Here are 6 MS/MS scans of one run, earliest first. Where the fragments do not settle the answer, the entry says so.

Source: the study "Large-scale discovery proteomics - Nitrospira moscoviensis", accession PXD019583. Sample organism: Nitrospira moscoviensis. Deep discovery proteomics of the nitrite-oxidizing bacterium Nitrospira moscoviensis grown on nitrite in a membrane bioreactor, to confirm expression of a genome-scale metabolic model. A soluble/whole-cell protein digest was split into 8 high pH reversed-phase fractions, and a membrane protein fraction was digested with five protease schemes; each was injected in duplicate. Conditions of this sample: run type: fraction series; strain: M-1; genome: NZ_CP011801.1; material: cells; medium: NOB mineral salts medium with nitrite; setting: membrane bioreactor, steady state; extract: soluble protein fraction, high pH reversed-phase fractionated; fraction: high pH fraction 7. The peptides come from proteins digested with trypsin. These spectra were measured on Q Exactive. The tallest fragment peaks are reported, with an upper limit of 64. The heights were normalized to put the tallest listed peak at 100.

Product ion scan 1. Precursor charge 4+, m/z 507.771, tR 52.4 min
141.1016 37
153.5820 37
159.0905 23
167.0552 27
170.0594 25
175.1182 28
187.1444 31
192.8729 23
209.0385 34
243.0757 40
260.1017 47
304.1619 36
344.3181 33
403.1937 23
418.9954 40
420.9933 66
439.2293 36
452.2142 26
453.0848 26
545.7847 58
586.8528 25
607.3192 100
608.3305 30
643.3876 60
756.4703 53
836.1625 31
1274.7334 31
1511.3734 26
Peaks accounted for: y5 (607.3192), b3-NH3²⁺ (153.5820), y5²⁺ (304.1619), y3 (439.2293), y1 (175.1182)
Peptide: KHGNSSGVISPMILPAYTR [0.60]

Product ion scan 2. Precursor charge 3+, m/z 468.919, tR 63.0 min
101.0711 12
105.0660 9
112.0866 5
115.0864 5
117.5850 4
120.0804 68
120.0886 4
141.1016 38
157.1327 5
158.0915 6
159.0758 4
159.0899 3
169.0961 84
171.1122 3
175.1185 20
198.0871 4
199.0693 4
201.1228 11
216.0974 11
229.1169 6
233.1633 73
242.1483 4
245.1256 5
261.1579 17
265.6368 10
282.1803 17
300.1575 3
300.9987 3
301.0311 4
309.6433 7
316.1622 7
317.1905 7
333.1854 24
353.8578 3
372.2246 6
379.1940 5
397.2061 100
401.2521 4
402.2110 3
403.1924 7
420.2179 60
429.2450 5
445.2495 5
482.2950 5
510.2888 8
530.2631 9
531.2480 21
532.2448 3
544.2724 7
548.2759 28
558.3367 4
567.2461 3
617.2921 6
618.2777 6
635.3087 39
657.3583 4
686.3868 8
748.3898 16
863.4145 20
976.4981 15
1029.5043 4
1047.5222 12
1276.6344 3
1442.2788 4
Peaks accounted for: PAID internal (397.2061), PA internal (169.0961), a2 (233.1633), F immonium (120.0804), y4 (420.2179), y6 (635.3087), PA-CO internal (141.1016), y5 (548.2759), y3 (333.1854), y5-NH3 (531.2480), y8 (863.4145), y1 (175.1185), b2 (261.1579), PAI internal (282.1803), y7 (748.3898), y9 (976.4981), Q immonium (101.0711), IS internal (201.1228), SQ internal (216.0974), y5-H2O²⁺ (265.6368), y5-H2O (530.2631), PAIDI internal (510.2888), y3-NH3 (316.1622), y4-NH3 (403.1924), y6-NH3²⁺ (309.6433), y6-NH3 (618.2777), ID internal (229.1169), y6-H2O (617.2921), y1-NH3 (158.0915), R-NH3 immonium (112.0866), b4 (429.2450), FP internal (245.1256), a4 (401.2521), GT internal (159.0758), SQ-H2O internal (198.0871), b6 (657.3583), y4-H2O (402.2110)
Peptide: IFPAIDISQSGTR [0.99]
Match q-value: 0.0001
Source protein: Transcription termination factor Rho (rho, A0A0K2G8R5)
Species: Nitrospira moscoviensis

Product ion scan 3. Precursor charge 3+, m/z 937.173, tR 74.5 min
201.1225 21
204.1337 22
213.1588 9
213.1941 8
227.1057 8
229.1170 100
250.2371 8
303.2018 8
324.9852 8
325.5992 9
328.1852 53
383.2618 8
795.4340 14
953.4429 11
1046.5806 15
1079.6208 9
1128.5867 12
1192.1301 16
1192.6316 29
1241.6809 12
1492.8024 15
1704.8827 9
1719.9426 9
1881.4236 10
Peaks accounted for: b2 (229.1170), b3 (328.1852), y22²⁺+i (1192.6316), y2 (204.1337), a2 (201.1225), y22²⁺ (1192.1301), y14 (1492.8024), VI internal (213.1588), y3 (303.2018)
Peptide: VEVVPEGHMLLIHNIDRPGVIGMVGK [0.90]
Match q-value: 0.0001
Source protein: D-3-phosphoglycerate dehydrogenase (serA, A0A0K2GHQ9)
Species: Nitrospira moscoviensis

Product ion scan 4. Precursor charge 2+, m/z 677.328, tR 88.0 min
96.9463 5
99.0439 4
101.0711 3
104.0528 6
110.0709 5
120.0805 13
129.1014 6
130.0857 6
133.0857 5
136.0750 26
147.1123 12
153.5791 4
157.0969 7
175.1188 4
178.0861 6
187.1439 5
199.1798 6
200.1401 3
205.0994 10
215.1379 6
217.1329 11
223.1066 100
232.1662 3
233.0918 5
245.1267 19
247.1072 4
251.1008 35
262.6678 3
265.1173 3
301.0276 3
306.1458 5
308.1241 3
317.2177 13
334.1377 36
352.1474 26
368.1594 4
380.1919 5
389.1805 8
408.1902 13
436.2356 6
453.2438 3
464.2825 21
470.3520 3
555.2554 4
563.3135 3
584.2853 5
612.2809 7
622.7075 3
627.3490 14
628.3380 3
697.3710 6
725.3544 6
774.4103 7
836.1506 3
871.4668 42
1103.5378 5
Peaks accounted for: a2 (223.1066), y7 (871.4668), b3-H2O (334.1377), b2 (251.1008), b3 (352.1474), Y immonium (136.0750), y4 (464.2825), PF internal (245.1267), y5 (627.3490), y3 (317.2177), PFY internal (408.1902), F immonium (120.0805), y1 (147.1123), PF-CO internal (217.1329), PFYFG internal (612.2809), y6 (774.4103), y1-H2O (129.1014), M immonium (104.0528), y7²⁺ (436.2356), y1-NH3 (130.0857), b2-H2O (233.0918), y9 (1103.5378), YFG internal (368.1594), PFYF internal (555.2554), YT-H2O internal (247.1072), YT internal (265.1173)
Peptide: SYTMPFYFGLK [0.99]
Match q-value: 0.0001
Source protein: 2-oxoglutarate:ferredoxin oxidoreductase, gamma subunit (forC, A0A0K2G856)
Species: Nitrospira moscoviensis

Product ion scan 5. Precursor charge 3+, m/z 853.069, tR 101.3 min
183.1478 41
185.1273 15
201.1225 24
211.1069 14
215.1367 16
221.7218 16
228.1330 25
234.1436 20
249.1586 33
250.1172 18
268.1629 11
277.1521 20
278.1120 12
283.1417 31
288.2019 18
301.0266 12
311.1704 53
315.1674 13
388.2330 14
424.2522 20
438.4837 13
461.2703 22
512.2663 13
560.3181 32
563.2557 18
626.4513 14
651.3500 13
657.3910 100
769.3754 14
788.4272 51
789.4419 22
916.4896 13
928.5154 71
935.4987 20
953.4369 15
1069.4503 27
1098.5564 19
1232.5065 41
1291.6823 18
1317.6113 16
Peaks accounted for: y6 (657.3910), PVN internal (311.1704), y7 (788.4272), b11 (1232.5065), a2 (249.1586), b10 (1069.4503), y4 (461.2703), y2 (234.1436), PVNL internal (424.2522), y8 (935.4987), b2 (277.1521), y9 (1098.5564), PDHAAA internal (563.2557)
Peptide: YLDDPDHAAAYLNYFMPVNLSK [0.90]
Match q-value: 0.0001
Source protein: Methyltransferase domain-containing protein (NITMOv2_0684, A0A0K2G861)
Species: Nitrospira moscoviensis

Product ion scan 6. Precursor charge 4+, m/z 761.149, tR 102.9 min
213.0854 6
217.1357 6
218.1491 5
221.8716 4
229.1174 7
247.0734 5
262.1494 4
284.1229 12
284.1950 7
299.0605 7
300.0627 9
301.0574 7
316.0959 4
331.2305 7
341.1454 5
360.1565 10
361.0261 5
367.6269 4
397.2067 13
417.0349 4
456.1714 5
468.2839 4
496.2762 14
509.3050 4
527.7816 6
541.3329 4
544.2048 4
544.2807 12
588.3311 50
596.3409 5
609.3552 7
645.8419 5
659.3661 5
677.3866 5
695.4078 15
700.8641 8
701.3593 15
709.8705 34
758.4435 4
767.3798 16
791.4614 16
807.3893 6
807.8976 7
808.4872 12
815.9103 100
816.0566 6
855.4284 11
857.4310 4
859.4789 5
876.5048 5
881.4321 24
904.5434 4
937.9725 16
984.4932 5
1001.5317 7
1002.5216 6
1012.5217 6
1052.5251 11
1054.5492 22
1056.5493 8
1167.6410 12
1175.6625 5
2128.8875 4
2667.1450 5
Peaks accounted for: y14²⁺ (815.9103), y10²⁺ (588.3311), y12²⁺ (709.8705), y15²⁺ (881.4321), b10 (1054.5492), y16²⁺ (937.9725), b8-NH3 (791.4614), y13²⁺ (767.3798), b7 (695.4078), y12-NH3²⁺ (701.3593), PADLV internal (496.2762), PADL internal (397.2067), y14³⁺ (544.2807), b11 (1167.6410), PAD internal (284.1229), b8 (808.4872), IMD internal (360.1565), y12-H2O²⁺ (700.8641), DL internal (229.1174), PADLVI internal (609.3552), y14-NH3²⁺+i (807.8976), PD internal (213.0854), b10²⁺ (527.7816), y14-NH3²⁺ (807.3893), PDQ internal (341.1454), b6 (596.3409), y7 (876.5048), PDQD internal (456.1714), y7-NH3 (859.4789), MD internal (247.0734), y5-NH3 (659.3661), b7-H2O (677.3866), y11²⁺ (645.8419), y10 (1175.6625)
Peptide: AKPADLVIMDILMPDQDGLESIMTLRR [0.90]
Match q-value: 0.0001
Source protein: Signal transduction response regulator, receiver domain (NITMOv2_0172, A0A0K2G7M4)
Species: Nitrospira moscoviensis